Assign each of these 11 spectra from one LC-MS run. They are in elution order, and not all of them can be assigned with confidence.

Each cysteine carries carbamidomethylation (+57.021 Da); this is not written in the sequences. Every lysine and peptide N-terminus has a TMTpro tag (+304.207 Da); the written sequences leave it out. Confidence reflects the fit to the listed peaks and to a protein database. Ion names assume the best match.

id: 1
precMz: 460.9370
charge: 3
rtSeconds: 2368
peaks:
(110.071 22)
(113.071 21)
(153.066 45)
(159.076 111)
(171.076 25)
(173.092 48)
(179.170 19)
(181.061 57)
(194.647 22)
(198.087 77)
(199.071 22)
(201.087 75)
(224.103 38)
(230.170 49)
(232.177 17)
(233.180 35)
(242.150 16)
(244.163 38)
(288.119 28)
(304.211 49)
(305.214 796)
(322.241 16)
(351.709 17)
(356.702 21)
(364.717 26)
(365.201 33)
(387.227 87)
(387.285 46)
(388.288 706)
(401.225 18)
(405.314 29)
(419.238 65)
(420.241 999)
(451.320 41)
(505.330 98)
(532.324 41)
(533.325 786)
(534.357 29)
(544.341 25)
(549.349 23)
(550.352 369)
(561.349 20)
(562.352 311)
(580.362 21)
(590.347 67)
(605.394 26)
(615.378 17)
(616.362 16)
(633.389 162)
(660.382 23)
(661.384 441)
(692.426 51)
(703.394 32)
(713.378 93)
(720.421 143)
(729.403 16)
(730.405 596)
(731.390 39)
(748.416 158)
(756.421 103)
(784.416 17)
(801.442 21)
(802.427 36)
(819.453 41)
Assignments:
- y1, 451.320
- y2, 580.362
- b1, 420.241
- b2, 533.325
- b5, 801.442
- y2-H2O, 562.352
- b5-NH3, 784.416
- a2, 505.330
- intact tag, 305.214
Peptide call: DIPNGEK, probability 0.50; alternatively another sequence or form, probability 0.50

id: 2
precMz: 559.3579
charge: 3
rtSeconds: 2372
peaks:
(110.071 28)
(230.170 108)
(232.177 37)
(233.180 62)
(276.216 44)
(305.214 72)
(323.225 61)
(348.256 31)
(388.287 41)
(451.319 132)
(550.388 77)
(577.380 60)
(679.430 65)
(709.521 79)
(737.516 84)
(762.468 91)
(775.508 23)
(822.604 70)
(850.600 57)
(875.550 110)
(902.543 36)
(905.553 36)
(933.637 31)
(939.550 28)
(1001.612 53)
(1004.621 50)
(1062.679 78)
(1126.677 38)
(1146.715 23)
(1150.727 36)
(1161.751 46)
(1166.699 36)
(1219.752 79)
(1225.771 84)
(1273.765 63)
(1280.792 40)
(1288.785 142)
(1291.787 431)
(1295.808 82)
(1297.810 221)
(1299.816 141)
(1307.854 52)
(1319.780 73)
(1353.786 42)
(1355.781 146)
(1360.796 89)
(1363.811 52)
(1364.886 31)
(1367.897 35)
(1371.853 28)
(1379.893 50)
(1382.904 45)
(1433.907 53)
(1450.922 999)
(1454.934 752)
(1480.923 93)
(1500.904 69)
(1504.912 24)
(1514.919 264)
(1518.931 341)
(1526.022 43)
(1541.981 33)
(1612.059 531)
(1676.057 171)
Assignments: -
Peptide call: unidentified

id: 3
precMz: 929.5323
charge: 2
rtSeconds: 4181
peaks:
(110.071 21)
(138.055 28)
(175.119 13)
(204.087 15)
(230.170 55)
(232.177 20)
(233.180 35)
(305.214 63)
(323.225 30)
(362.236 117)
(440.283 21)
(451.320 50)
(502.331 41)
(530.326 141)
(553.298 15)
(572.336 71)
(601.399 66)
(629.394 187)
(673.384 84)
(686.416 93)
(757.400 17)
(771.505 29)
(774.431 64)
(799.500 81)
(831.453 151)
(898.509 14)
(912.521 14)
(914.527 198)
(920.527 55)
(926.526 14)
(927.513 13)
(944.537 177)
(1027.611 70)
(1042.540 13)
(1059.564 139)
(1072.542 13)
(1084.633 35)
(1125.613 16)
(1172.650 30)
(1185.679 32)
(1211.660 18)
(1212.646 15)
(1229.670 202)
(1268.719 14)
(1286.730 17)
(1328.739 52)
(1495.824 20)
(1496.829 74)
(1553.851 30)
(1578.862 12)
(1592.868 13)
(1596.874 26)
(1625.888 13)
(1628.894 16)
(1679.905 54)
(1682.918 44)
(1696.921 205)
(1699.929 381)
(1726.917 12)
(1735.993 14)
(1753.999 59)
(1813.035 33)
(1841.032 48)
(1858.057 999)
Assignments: -
Peptide call: no peptide assigned

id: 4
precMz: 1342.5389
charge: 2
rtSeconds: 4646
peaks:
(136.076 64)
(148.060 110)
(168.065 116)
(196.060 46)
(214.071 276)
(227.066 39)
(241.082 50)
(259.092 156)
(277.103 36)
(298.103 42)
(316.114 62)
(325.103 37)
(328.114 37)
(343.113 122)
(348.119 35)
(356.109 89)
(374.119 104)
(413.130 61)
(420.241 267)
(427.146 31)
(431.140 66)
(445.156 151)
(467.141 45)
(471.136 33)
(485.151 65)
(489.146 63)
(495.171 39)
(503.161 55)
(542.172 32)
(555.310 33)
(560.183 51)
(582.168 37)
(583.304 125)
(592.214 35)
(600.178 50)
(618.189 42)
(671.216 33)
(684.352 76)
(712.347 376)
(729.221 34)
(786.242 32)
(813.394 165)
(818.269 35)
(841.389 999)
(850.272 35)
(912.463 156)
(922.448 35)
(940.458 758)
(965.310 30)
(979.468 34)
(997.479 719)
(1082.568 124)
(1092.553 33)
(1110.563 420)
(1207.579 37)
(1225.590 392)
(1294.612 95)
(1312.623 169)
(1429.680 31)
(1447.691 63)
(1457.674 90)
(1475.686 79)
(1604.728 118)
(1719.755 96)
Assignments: -
Peptide call: no peptide assigned

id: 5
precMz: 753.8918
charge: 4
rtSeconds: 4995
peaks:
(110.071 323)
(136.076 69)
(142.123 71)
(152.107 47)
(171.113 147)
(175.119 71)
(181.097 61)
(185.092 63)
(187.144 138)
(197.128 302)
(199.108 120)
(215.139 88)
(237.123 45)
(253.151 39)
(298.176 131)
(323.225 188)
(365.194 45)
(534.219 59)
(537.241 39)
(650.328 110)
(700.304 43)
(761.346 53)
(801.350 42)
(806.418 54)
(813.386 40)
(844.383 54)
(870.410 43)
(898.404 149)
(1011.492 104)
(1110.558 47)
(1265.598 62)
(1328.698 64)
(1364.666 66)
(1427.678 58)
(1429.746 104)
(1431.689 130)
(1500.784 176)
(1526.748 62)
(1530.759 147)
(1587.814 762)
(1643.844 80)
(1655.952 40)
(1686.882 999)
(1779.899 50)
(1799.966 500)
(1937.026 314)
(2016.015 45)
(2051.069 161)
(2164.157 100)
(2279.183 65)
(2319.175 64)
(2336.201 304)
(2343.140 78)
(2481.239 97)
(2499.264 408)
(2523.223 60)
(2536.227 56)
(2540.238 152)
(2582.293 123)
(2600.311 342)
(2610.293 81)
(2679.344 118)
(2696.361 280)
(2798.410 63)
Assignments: -
Peptide call: unassigned

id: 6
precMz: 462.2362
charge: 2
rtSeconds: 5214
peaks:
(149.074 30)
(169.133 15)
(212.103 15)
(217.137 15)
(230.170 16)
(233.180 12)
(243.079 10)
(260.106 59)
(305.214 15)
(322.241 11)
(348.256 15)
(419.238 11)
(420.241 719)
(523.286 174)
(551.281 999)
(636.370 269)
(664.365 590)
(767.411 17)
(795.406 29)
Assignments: -
Peptide call: unidentified

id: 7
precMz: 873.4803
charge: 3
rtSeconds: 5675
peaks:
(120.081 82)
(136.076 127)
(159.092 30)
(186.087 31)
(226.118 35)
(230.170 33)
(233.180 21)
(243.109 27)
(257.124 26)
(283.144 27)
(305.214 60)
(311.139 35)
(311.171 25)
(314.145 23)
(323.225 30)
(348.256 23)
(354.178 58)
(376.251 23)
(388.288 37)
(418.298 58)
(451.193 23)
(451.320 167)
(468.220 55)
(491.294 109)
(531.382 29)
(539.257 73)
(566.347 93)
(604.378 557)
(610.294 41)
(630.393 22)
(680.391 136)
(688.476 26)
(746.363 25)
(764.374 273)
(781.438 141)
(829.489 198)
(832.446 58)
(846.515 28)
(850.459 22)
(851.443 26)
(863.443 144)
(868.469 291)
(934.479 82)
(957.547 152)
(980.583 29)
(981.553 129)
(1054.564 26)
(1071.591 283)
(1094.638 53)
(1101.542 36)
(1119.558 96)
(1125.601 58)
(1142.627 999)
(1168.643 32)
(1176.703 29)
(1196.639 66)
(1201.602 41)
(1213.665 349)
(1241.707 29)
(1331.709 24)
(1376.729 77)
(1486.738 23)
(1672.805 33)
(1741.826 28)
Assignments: -
Peptide call: unknown

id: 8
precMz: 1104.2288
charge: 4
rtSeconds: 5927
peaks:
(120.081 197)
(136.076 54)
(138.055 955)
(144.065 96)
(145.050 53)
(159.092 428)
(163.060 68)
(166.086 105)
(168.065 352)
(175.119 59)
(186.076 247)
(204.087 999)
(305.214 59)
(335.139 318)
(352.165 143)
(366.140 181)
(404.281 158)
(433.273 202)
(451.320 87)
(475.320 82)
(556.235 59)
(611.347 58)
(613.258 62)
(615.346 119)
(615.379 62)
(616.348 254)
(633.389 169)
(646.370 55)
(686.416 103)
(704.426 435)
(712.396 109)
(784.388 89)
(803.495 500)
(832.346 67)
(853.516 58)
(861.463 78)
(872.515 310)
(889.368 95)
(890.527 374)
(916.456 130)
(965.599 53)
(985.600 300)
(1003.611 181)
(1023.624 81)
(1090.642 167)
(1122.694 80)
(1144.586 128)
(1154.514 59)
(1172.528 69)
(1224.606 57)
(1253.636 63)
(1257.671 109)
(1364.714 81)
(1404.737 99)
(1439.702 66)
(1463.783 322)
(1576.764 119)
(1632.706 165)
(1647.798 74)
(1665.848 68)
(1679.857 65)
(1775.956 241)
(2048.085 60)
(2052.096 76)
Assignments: -
Peptide call: no reliable match

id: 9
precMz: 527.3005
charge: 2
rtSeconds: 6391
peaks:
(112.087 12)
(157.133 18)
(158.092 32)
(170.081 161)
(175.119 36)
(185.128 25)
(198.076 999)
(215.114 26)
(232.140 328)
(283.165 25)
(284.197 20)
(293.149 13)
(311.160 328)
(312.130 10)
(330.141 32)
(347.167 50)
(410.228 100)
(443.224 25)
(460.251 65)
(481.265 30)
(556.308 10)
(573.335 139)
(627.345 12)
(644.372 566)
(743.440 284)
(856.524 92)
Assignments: -
Peptide call: unassigned

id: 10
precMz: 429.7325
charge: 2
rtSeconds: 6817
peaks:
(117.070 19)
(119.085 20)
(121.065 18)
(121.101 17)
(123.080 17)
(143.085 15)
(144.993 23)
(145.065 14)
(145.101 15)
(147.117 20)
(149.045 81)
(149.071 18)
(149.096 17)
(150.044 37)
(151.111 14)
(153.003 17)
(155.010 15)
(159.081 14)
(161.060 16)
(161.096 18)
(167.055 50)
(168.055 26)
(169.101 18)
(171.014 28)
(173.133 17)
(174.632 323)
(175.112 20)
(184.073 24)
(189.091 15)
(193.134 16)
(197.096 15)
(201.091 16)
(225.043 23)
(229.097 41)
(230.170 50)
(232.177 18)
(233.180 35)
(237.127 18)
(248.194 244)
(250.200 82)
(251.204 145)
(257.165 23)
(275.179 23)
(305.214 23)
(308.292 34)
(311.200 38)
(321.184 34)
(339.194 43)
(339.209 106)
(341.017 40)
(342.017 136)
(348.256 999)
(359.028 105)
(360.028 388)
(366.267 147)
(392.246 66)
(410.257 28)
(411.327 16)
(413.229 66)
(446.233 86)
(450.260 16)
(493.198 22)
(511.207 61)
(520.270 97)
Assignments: -
Peptide call: unidentified

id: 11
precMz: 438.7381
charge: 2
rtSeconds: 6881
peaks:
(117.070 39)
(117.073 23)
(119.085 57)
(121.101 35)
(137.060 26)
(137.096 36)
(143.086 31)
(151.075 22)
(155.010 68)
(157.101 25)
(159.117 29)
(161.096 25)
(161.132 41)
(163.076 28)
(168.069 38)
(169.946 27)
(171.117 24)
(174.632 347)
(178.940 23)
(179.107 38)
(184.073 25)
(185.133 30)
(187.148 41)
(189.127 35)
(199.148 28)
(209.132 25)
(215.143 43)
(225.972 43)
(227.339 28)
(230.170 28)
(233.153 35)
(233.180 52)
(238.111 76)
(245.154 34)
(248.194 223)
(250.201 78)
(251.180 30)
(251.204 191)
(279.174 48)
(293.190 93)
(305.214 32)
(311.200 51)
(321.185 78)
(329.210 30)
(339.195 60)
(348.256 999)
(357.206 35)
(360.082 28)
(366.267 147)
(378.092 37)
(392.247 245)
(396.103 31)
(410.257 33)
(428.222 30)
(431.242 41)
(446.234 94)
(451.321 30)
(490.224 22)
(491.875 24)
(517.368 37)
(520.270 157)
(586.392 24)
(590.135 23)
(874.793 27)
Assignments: -
Peptide call: none found

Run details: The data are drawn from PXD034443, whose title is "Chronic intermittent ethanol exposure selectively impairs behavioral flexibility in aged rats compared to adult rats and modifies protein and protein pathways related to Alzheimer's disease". Species of origin: Rattus norvegicus. Sample conditions: material: hippocampus; time: aged (70 weeks old at start); tmt mix: ethanol gavage and water gavage rats; fraction: 18. The enzyme used for digestion was trypsin. The measurements were made on Q Exactive HF.